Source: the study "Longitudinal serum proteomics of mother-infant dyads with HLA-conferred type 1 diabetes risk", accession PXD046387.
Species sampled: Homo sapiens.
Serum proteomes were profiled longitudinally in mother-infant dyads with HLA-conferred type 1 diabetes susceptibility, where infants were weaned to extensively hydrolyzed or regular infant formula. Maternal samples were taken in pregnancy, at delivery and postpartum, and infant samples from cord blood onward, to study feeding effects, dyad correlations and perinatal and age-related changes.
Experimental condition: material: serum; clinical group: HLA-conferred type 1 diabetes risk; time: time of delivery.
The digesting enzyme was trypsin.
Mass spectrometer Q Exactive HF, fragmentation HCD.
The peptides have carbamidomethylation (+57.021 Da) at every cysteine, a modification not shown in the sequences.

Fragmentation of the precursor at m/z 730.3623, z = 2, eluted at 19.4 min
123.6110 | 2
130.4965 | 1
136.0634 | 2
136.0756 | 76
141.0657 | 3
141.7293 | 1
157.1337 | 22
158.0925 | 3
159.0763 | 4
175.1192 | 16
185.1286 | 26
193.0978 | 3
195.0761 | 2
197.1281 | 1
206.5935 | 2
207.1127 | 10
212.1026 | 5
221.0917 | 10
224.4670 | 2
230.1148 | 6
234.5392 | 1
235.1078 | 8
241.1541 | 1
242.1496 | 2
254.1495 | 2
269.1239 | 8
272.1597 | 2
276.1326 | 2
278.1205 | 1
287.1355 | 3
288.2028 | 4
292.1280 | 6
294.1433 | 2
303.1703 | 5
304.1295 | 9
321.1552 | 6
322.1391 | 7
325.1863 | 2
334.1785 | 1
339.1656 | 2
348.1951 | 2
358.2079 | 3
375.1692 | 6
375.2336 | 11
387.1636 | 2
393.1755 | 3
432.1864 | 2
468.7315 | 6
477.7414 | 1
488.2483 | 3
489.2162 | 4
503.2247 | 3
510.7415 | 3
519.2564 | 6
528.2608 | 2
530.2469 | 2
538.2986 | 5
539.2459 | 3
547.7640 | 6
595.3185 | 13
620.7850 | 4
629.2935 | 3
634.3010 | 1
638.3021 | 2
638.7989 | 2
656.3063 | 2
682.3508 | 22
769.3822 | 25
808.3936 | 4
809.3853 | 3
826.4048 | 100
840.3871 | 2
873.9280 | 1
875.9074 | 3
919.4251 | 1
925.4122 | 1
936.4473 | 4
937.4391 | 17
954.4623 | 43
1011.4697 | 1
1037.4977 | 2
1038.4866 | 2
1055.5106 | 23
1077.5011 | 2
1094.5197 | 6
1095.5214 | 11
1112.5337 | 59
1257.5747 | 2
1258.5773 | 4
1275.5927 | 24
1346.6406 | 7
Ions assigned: y1 +R (175.1192), y2 +L (288.2028), y3 +S (375.2336), y4 +Y (538.2986), y5 +G (595.3185), y6 +S (682.3508), y7 +S (769.3822), y8 +G (826.4048), y9 +Q (954.4623), y10 +T (1055.5106), y10(2+) (528.2608), y11 +G (1112.5337), y12 +Y (1275.5927), y12(2+) (638.3021), y13 +A (1346.6406), b2 +IA (185.1286), b3 +Y (348.1951), y1-NH3 (158.0925), y3-NH3 (358.2079), y8-H2O (808.3936), y8-NH3 (809.3853), y9-H2O (936.4473), y9-NH3 (937.4391), y9-H2O(2+) (468.7315), y10-H2O (1037.4977), y10-NH3 (1038.4866), y10-H2O(2+) (519.2564), y11-H2O (1094.5197), y11-H2O(2+) (547.7640), y12-H2O (1257.5747), y12-NH3 (1258.5773), y12-H2O(2+) (629.2935), b5-H2O (488.2483), a2 (157.1337), internal-GT-H2O (141.0657), internal-GT (159.0763), internal-YG-CO (193.0978), internal-AY-CO (207.1127), internal-TQ-H2O (212.1026), internal-YG (221.0917), internal-TQ (230.1148), internal-AY (235.1078), internal-GTQ-H2O (269.1239), internal-GTQ (287.1355), internal-AYG (292.1280), internal-YGT-H2O (304.1295), internal-YGT (322.1391), internal-AYGT (393.1755), imm Y (136.0756), y12(2+) M+1 (638.7989)
Sequences that fit:
  IAYGTQGSSGYSLR (confidence 99%)
Calculated monoisotopic mass: 1458.7103 Da
Error: -0.2 ppm
Intensity explained: 87%
Backbone bonds with an ion: 13 of 13
From protein: Plasma kallikrein (KLKB1, P03952)
Residues: 360-373
Protein's organism: Homo sapiens
Measured neutral mass: 1458.710 Da
Order not fixed by the main ion series: none